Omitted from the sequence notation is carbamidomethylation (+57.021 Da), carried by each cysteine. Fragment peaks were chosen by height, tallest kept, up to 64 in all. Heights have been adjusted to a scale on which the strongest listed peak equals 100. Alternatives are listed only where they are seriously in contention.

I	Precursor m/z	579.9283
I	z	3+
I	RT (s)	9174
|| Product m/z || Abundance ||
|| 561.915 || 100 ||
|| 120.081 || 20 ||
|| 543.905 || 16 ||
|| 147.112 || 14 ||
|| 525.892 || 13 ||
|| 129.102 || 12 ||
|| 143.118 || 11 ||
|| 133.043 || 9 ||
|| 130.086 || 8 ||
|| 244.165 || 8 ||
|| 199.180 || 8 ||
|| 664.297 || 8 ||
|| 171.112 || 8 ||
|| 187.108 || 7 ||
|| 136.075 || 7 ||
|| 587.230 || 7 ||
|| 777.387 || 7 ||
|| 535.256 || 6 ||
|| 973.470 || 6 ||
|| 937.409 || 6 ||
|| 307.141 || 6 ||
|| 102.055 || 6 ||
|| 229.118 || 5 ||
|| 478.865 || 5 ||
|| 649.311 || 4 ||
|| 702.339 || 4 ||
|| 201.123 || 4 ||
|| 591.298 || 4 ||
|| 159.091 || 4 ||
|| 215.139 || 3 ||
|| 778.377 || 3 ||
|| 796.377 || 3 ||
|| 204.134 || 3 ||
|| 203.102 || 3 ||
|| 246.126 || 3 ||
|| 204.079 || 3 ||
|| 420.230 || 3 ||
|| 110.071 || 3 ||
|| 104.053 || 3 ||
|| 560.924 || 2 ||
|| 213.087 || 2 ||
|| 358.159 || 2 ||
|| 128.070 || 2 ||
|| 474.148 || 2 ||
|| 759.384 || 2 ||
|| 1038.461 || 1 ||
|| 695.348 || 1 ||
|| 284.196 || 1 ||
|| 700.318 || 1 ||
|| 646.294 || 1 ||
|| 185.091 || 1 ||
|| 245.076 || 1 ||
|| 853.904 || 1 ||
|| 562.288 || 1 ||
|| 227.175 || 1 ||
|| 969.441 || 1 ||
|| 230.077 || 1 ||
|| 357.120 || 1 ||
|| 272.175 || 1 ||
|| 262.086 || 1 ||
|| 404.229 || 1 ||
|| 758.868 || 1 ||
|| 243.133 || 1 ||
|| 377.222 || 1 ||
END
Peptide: IDEDNLTCLEDLCK, 99%
PTMs: only the fixed ones
Chemical formula: C70H116N18O29S2
Calculated mass: 1736.7597 Da
Bonds covered: 11 of 13
Neutral mass: 1736.763 Da
Order not fixed by the main ion series: I1-D2, D4-N5
Marked peaks: immonium E 102.06, y1-H2O 129.10, y1-NH3 130.09, immonium C(cam) 133.04, y1 147.11, a2 201.12, b2 229.12, y2 307.14, b3 358.16, y3 420.23, DEDN internal 474.15, y4 535.26, b5 587.23, y5-H2O 646.29, y5 664.30, b6 700.32, y6-H2O 759.38, y6 777.39, y7 937.41, y8 1038.46

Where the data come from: The material is from Homo sapiens. Conditions of this sample: material: colorectal tissue, microdissected cells (FFPE); clinical group: normal mucosa. Proteins were subjected to digestion with trypsin. Fragmented using HCD.